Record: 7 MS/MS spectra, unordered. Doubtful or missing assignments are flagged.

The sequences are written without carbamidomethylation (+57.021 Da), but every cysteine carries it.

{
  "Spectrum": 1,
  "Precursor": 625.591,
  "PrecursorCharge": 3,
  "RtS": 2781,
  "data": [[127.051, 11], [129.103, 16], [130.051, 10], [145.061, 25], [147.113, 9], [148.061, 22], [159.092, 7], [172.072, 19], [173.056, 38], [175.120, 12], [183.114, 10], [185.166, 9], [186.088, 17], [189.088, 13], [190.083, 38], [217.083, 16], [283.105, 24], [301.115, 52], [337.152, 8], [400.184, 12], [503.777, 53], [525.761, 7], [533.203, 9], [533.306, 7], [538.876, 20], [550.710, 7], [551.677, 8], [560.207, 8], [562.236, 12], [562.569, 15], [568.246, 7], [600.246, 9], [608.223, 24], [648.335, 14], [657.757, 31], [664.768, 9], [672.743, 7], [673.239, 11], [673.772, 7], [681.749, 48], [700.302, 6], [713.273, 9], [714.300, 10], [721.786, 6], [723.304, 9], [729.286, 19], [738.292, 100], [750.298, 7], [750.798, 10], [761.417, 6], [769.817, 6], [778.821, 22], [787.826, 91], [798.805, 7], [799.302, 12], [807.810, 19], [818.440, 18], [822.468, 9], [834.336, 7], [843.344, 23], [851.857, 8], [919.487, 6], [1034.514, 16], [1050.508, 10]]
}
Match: DGQVINETSQHHDDLE with a potassium ion in place of a proton (+37.956 Da) (unlocalised)
Probability: 0.90
Also possible: -
Protein match: Vimentin (VIM, P08670)
What each peak is:
148.061 → y1 +E
560.207 → y9(2+)
681.749 → y11(2+) +NE
738.292 → y12(2+) +I
787.826 → y13(2+) +V
851.857 → y14(2+) +Q
173.056 → b2 +DG
301.115 → b3 +Q
400.184 → b4 +V
750.298 → b13(2+)
807.810 → b14(2+) +D
130.051 → y1-H2O
672.743 → y11-H2O(2+)
673.239 → y11-NH3(2+)
729.286 → y12-H2O(2+)
778.821 → y13-H2O(2+)
843.344 → y14-NH3(2+)
283.105 → b3-H2O
798.805 → b14-H2O(2+)
799.302 → b14-NH3(2+)
145.061 → a2
186.088 → int GQ
189.088 → int TS
750.798 → b13(2+) M+1

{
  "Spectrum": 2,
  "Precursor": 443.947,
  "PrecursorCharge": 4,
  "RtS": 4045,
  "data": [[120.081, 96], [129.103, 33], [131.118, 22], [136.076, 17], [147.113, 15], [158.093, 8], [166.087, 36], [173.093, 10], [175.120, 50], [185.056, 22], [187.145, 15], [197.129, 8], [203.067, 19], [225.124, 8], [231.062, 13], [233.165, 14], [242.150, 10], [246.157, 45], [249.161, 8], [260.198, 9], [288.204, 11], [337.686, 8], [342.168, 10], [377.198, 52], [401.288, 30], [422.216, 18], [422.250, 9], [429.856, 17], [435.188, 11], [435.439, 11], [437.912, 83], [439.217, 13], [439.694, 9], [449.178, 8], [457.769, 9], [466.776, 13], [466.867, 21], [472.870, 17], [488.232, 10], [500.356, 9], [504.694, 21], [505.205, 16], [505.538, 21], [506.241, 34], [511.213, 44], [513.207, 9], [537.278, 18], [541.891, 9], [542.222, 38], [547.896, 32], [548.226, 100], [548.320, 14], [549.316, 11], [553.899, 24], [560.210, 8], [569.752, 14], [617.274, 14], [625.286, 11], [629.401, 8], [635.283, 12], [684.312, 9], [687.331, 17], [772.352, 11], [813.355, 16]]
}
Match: not identified

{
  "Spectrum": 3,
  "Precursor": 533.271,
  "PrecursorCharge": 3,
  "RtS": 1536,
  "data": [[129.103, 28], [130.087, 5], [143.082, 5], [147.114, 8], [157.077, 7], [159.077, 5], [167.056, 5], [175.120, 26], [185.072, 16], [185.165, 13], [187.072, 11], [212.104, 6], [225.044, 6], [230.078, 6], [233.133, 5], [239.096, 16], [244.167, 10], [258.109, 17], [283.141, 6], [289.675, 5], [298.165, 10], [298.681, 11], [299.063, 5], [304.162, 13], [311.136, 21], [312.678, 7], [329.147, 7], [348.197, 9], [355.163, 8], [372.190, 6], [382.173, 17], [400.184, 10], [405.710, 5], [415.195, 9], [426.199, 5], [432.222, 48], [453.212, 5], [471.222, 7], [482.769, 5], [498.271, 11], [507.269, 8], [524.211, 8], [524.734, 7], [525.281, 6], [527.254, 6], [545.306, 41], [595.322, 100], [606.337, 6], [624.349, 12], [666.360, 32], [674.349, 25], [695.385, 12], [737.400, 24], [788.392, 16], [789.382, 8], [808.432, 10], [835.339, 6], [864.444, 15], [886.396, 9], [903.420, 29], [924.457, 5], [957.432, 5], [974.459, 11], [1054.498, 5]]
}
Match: KAHTSVAN[+0.9840]NEIQER
Probability: 0.85
Also possible: KAHTSVANN[+0.9840]EIQER, probability 0.10
Localization is not certain.
Explained intensity: 38%; Protein match: Uncharacterized protein NKAPD1 (NKAPD1, Q6ZUT1)
What each peak is (best match):
175.120 → y1 +R
304.162 → y2 +E
432.222 → y3 +Q
545.306 → y4 +I
674.349 → y5 +E
788.392 → y6 +N
903.420 → y7 +N[+0.9840]
974.459 → y8 +A
525.281 → b5
624.349 → b6 +V
312.678 → b6(2+)
695.385 → b7 +A
348.197 → b7(2+)
405.710 → b8(2+) +N[+0.9840]
924.457 → b9 +N
527.254 → b10(2+) +E
415.195 → y3-NH3
886.396 → y7-NH3
957.432 → y8-NH3
507.269 → b5-H2O
606.337 → b6-H2O
400.184 → int VAN[+0.9840]N

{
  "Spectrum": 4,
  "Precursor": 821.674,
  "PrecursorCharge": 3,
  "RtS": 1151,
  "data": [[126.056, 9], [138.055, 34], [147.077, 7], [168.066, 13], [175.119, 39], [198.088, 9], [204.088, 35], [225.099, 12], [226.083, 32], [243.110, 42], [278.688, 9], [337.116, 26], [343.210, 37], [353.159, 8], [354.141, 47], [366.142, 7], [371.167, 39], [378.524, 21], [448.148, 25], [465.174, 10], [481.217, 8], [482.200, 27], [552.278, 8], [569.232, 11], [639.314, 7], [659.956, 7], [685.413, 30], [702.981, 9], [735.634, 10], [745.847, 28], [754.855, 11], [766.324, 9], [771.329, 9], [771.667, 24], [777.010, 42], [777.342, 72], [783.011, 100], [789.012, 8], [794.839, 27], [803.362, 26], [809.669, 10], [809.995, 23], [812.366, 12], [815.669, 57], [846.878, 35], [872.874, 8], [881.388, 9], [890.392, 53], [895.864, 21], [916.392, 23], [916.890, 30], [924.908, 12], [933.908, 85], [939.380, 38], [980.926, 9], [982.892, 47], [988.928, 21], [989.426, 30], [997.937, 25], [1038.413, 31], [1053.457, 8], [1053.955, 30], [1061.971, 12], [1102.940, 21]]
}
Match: QNQQSSSDS[+79.9663]GSSSSSEDERPKR
Probability: 0.55
Also possible: QNQQSSSDSGS[+79.9663]SSSSEDERPKR, probability 0.20; QNQQSSSDSGSS[+79.9663]SSSEDERPKR, probability 0.10; QNQQSSSDSGSSS[+79.9663]SSEDERPKR, probability 0.10
Localization is not certain.
Protein match: Serine/arginine repetitive matrix protein 1 (SRRM1, Q8IYB3)
What each peak is (best match):
175.119 → y1 +R
278.688 → y4(2+) +RPK
685.413 → y5 +E
343.210 → y5(2+)
552.278 → y9(2+)
639.314 → y11(2+) +SS
794.839 → y14(2+) +S[+79.9663]GS
895.864 → y16(2+) +SD
939.380 → y17(2+) +S
982.892 → y18(2+) +S
243.110 → b2 +QN
371.167 → b3 +Q
745.847 → y14-H3PO4(2+)
803.362 → y15-H3PO4(2+)
846.878 → y16-H3PO4(2+)
890.392 → y17-H3PO4(2+)
933.908 → y18-H3PO4(2+)
997.937 → y19-H3PO4(2+)
1038.413 → y19-NH3(2+)
1061.971 → y20-H3PO4(2+)
225.099 → b2-H2O
226.083 → b2-NH3
353.159 → b3-H2O
354.141 → b3-NH3
481.217 → b4-H2O
482.200 → b4-NH3
569.232 → b5-NH3
789.012 → precursor-H3PO4(3+)
815.669 → precursor-H2O(3+)

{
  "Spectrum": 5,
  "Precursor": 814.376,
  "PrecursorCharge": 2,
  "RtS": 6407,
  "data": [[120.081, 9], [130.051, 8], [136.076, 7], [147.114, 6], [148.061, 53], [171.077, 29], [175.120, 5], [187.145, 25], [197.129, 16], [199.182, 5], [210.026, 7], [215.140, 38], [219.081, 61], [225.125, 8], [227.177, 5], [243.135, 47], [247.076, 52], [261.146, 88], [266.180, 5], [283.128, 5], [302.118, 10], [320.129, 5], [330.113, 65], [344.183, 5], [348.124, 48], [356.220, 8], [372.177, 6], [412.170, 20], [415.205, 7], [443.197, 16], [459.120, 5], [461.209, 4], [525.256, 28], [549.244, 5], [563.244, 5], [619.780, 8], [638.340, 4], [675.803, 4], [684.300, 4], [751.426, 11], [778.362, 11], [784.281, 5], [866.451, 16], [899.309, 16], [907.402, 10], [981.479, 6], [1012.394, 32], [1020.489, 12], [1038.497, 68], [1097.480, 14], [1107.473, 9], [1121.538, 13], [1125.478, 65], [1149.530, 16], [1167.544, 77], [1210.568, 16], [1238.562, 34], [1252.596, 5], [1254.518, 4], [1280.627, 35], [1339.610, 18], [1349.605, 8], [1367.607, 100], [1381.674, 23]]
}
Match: DMTLEGDDLILEIE with a sodium ion in place of a proton (+21.982 Da) (unlocalised)
Probability: 0.90
Also possible: -
Protein match: Pyruvate carboxylase, mitochondrial (PC, P11498)
What each peak is:
148.061 → y1 +E
261.146 → y2 +I
981.479 → y8
1038.497 → y9 +G
1167.544 → y10 +E
1280.627 → y11 +L
1381.674 → y12 +T
247.076 → b2 +DM
348.124 → b3 +T
461.209 → b4 +L
784.281 → b7 +EGD[+21.9819]
899.309 → b8 +D
1012.394 → b9 +L
1125.478 → b10 +I
1238.562 → b11 +L
1367.607 → b12 +E
130.051 → y1-H2O
243.135 → y2-H2O
372.177 → y3-H2O
1020.489 → y9-H2O
1149.530 → y10-H2O
330.113 → b3-H2O
443.197 → b4-H2O
1107.473 → b10-H2O
1349.605 → b12-H2O
219.081 → a2
320.129 → a3
1097.480 → a10
1210.568 → a11
1339.610 → a12
187.145 → int TL-CO
197.129 → int TL-H2O
199.182 → int LI-CO
215.140 → int TL
227.177 → int LI
344.183 → int TLE
356.220 → int ILE

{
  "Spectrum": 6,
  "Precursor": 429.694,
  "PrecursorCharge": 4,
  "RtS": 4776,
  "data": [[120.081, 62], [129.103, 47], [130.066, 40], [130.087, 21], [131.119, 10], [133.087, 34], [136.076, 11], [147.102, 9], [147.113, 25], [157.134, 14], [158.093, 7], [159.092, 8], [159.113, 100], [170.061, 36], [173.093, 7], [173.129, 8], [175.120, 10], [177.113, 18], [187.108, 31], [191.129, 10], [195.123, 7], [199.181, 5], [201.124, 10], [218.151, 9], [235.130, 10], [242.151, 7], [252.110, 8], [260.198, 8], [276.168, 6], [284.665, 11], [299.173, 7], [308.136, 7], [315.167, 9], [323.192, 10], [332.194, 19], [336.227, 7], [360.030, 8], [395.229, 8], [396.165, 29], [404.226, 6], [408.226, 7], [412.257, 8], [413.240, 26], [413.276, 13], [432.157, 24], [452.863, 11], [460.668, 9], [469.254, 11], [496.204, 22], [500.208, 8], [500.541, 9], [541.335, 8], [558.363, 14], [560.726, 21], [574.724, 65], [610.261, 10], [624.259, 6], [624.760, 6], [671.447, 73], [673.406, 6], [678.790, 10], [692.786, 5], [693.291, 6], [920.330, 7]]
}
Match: FNWYVDGVEVHNAK with a calcium ion in place of two protons (+37.947 Da); the site is not settled
Probability: 0.40
Also possible: another sequence or form, probability 0.60
What each peak is:
147.113 → y1 +K
218.151 → y2 +A
332.194 → y3 +N
469.254 → y4 +H
235.130 → y4(2+)
284.665 → y5(2+) +V
920.330 → b7
692.786 → b11(2+)
129.103 → y1-H2O
130.087 → y1-NH3
201.124 → y2-NH3
315.167 → y3-NH3
120.081 → Imm-F
136.076 → Imm-Y
159.092 → Imm-W
693.291 → b11(2+) M+1

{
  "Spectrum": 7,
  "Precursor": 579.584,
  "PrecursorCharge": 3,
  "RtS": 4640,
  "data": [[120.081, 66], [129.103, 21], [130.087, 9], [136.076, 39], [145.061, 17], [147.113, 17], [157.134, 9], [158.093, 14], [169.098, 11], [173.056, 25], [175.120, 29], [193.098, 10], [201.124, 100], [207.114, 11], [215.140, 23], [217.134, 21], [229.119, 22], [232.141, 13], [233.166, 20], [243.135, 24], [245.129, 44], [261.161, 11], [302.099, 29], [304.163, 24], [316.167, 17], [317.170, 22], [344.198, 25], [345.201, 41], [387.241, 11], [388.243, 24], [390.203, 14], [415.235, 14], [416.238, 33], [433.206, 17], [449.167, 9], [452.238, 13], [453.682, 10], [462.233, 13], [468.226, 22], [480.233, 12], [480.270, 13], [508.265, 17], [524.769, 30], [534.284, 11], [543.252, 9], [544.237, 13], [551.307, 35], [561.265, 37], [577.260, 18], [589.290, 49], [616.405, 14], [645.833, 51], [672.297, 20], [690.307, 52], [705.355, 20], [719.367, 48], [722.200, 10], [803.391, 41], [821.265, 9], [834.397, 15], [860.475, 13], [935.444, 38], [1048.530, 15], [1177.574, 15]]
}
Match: DLDPNNVIIEQEER plus an iron(III) ion in place of three protons (+52.911 Da), site not determined
Probability: 0.90
Also possible: -
Protein match: Zinc finger CCHC domain-containing protein 17 (ZCCHC17, Q9NP64)
What each peak is:
175.120 → y1 +R
304.163 → y2 +E
433.206 → y3 +E
561.265 → y4 +Q
690.307 → y5 +E
803.391 → y6 +I
229.119 → b2 +DL
722.200 → b6
821.265 → b7 +V
158.093 → y1-NH3
543.252 → y4-H2O
544.237 → y4-NH3
672.297 → y5-H2O
201.124 → a2

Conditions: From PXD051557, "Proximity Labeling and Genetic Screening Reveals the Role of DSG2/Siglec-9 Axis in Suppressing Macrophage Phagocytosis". Species sampled: Homo sapiens. Sample details: strain: A375 melanoma cell line; material: cells; extract: streptavidin enrichment of biotinylated proteins. The proteins underwent trypsin digestion. Instrument: Q Exactive, HCD.